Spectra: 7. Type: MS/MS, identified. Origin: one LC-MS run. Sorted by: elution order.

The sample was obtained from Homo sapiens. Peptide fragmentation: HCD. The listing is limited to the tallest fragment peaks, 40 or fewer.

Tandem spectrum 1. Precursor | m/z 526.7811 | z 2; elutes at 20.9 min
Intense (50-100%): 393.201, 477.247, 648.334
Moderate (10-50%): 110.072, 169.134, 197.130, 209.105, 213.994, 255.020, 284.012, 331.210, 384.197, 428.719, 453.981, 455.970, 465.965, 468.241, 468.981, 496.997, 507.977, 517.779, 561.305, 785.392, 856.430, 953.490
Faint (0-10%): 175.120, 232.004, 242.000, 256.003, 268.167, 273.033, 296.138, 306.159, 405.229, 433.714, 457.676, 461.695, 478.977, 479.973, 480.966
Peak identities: 175.120 y1 | 331.210 y3 | 561.305 y5 | 648.334 y6 | 785.392 y7 | 393.201 y7 2+ | 856.430 y8 | 428.719 y8 2+ | 953.490 y9 | 477.247 y9 2+ | 197.130 b2 | 268.167 b3 | 405.229 b4 | 384.197 y7-H2O 2+ | 468.241 y9-H2O 2+ | 169.134 a2 | 517.779 parent-H2O 2+ | 209.105 int(AH) | 296.138 int(AHS) | 306.159 int(PAH) | 110.072 immonium H
Peptide: VPAHSTEVGR
Reliability: 0.99
Other possibilities: none close
Modified residues: none | Molecular formula: C44H73N15O15 | Organism: Homo sapiens

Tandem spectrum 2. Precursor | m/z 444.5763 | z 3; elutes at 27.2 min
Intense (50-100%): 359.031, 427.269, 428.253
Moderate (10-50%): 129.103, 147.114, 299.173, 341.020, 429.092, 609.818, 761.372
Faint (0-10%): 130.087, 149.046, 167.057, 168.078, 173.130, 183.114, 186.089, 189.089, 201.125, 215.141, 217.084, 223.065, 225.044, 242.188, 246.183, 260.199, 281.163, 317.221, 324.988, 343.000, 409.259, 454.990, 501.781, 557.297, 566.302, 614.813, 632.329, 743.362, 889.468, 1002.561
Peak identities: 147.114 y1 | 246.183 y2 | 632.329 y5 | 761.372 y6 | 889.468 y7 | 1002.561 y8 | 501.781 y8 2+ | 566.302 y9 2+ | 609.818 y10 2+ | 201.125 b2 | 129.103 y1-H2O | 130.087 y1-NH3 | 743.362 y6-H2O | 557.297 y9-H2O 2+ | 183.114 b2-H2O | 173.130 a2
Peptide: LSEIKEEEQVK
Reliability: 0.99
Other possibilities: none close
Modified residues: none | Molecular formula: C57H98N14O22 | Organism: Homo sapiens

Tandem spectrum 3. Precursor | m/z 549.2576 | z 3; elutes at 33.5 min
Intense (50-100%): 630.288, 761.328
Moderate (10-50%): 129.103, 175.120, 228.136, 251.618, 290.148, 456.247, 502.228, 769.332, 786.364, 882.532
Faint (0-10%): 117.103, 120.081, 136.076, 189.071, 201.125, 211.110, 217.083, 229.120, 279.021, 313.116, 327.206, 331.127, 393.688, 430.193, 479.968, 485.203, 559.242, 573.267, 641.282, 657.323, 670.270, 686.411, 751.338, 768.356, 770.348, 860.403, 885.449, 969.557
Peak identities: 175.120 y1 | 290.148 y2 | 502.228 y4 | 251.618 y4 2+ | 573.267 y5 | 630.288 y6 | 761.328 y7 | 860.403 y8 | 228.136 b2 | 327.206 b3 | 456.247 b4 | 657.323 b6 | 786.364 b7 | 485.203 y4-NH3 | 211.110 b2-NH3 | 768.356 b7-H2O | 769.332 b7-NH3 | 189.071 int(MG) | 201.125 int(VE-CO) | 217.083 int(ES) | 229.120 int(VE) | 313.116 int(ESN-H2O) | 331.127 int(ESN) | 430.193 int(VESN)
Peptide: VQVESNEVMGAPDDR
Reliability: 0.99
Other possibilities: none close
Modified residues: none | Molecular formula: C66H108N20O27S | Organism: Homo sapiens

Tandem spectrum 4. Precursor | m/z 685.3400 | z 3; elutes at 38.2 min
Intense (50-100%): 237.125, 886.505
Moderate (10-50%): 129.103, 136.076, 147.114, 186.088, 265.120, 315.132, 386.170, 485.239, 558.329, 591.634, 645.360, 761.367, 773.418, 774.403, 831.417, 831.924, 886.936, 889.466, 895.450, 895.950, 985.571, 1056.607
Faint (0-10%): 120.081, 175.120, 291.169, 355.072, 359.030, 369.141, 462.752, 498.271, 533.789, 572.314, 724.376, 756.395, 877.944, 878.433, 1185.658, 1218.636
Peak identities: 147.114 y1 | 761.367 y6 | 889.466 y7 | 1218.636 y10 | 774.403 y13 2+ | 831.417 y14 2+ | 895.450 y15 2+ | 265.120 b2 | 129.103 y1-H2O | 886.936 y15-NH3 2+ | 237.125 a2 | 136.076 immonium Y | 831.924 y14 2+ M+1 | 895.950 y15 2+ M+1
Peptide: TYQNTDLSEIKEEEQVK
Reliability: 0.90
Other possibilities: none close
Modified residues: none | Molecular formula: C87H140N22O35 | Organism: Homo sapiens

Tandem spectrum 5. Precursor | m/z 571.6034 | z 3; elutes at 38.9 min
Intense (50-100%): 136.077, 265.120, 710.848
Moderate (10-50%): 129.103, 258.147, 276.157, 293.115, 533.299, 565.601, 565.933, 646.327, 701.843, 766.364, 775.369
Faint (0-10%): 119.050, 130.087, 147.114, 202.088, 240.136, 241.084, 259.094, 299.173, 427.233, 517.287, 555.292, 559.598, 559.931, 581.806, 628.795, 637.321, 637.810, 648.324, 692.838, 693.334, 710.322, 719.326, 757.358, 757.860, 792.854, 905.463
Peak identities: 147.114 y1 | 276.157 y2 | 533.299 y4 | 648.324 y5 | 905.463 y7 | 517.287 y8 2+ | 581.806 y9 2+ | 646.327 y10 2+ | 710.848 y11 2+ | 775.369 y12 2+ | 293.115 b2 | 719.326 b11 2+ | 129.103 y1-H2O | 130.087 y1-NH3 | 258.147 y2-H2O | 637.321 y10-H2O 2+ | 637.810 y10-NH3 2+ | 701.843 y11-H2O 2+ | 766.364 y12-H2O 2+ | 710.322 b11-H2O 2+ | 265.120 a2 | 565.601 parent-H2O 3+ | 565.933 parent-NH3 3+ | 241.084 int(EE-H2O) | 259.094 int(EE) | 136.077 immonium Y
Peptide: YEEEEKKEDKEEK
Reliability: 0.99
Other possibilities: none close
Modified residues: none | Molecular formula: C72H113N17O31 | Organism: Homo sapiens

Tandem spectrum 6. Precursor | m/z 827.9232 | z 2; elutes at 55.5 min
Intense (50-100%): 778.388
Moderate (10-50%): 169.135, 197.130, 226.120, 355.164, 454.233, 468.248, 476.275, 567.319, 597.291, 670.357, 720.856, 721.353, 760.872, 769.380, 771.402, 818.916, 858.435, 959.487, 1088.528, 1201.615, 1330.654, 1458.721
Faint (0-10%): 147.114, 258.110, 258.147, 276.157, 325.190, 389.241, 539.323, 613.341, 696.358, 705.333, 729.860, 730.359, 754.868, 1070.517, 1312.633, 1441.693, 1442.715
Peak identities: 147.114 y1 | 276.157 y2 | 389.241 y3 | 476.275 y4 | 613.341 y5 | 670.357 y6 | 771.402 y7 | 858.435 y8 | 959.487 y9 | 1088.528 y10 | 1201.615 y11 | 1330.654 y12 | 1458.721 y13 | 729.860 y13 2+ | 778.388 y14 2+ | 197.130 b2 | 325.190 b3 | 454.233 b4 | 567.319 b5 | 696.358 b6 | 754.868 b14 2+ | 258.147 y2-H2O | 1070.517 y10-H2O | 1312.633 y12-H2O | 1441.693 y13-NH3 | 720.856 y13-H2O 2+ | 721.353 y13-NH3 2+ | 769.380 y14-H2O 2+ | 169.135 a2 | 539.323 a5 | 818.916 parent-H2O 2+ | 226.120 int(PQ) | 258.110 int(QE) | 355.164 int(PQE) | 468.248 int(PQEL) | 597.291 int(PQELE) | 730.359 y13 2+ M+1
Peptide: VPQELETSTGHSLEK
Reliability: 0.99
Other possibilities: none close
Modified residues: none | Molecular formula: C70H115N19O27 | Organism: Homo sapiens

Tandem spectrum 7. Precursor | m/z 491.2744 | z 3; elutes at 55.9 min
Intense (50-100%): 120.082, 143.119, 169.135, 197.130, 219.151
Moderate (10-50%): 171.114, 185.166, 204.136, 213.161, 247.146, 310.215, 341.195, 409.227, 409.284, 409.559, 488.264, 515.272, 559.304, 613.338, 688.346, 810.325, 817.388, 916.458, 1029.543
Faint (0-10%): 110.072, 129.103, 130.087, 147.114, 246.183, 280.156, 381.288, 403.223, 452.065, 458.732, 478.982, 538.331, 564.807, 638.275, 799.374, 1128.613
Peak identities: 147.114 y1 | 204.136 y2 | 341.195 y3 | 488.264 y4 | 559.304 y5 | 280.156 y5 2+ | 688.346 y6 | 817.388 y7 | 916.458 y8 | 458.732 y8 2+ | 1029.543 y9 | 515.272 y9 2+ | 1128.613 y10 | 564.807 y10 2+ | 613.338 y11 2+ | 409.227 y11 3+ | 247.146 b2 | 129.103 y1-H2O | 130.087 y1-NH3 | 799.374 y7-H2O | 219.151 a2 | 169.135 int(VP-CO) | 185.166 int(VL-CO) | 197.130 int(VP) | 213.161 int(VL) | 310.215 int(PVL) | 409.284 int(VPVL) | 538.331 int(PVLVE) | 110.072 immonium H | 120.082 immonium F | 409.559 y11 3+ M+1
Peptide: FVPVLVEEAFHGK
Reliability: 0.99
Other possibilities: none close
Modified residues: none | Molecular formula: C71H106N16O18 | Organism: Homo sapiens